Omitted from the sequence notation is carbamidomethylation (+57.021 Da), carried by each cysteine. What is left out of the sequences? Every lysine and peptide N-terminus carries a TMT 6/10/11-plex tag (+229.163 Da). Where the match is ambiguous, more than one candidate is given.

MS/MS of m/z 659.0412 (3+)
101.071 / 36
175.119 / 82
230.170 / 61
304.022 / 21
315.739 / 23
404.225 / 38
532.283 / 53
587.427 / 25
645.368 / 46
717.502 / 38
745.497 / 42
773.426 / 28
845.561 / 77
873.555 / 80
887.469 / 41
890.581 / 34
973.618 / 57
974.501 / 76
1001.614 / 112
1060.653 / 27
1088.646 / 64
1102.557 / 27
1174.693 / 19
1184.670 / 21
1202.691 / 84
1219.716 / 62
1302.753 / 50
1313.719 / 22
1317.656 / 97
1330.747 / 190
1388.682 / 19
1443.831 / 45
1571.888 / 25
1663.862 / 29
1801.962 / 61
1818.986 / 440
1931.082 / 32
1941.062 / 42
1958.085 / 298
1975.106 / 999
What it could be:
1. KASQQSNQIQTQR: 0.99
Formula: C76[13C]8H145N25[15N]2O27
Mass error: +0.3 ppm
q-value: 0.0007
Protein: CTD small phosphatase-like protein 2 (CTDSPL2, Q05D32)
Species: Homo sapiens
Neutral mass: 1974.102 Da
Matched peaks: 1975.106 [precursor] | 1330.747 [b8] | 1001.614 [b5] | 1317.656 [y11] | 1202.691 [b7] | 175.119 [y1] | 873.555 [b4] | 845.561 [a4] | 974.501 [y8] | 1088.646 [b6] | 230.170 [whole tag] | 973.618 [a5] | 532.283 [y4] | 1302.753 [a8] | 645.368 [y5] | 1443.831 [b9] | 745.497 [b3] | 887.469 [y7] | 404.225 [y3] | 717.502 [a3] | 101.071 [immonium Q] | 773.426 [y6] | 1102.557 [y9] | 1060.653 [a6] | 1571.888 [b10] | 587.427 [b1] | 1313.719 [b8-NH3] | 1184.670 [b7-H2O] | 1388.682 [y12] | 1174.693 [a7]

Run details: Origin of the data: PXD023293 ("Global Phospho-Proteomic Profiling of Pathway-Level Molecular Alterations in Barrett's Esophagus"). The sample was obtained from Homo sapiens. The sample: material: esophageal biopsy; multiplexed: Barrett's esophagus, paired adjacent normal and non-Barrett's control biopsies. Proteins were cut into peptides with trypsin. Mass spectrometer used: Q Exactive HF-X. Note that fragments of known charge are reported as if singly charged.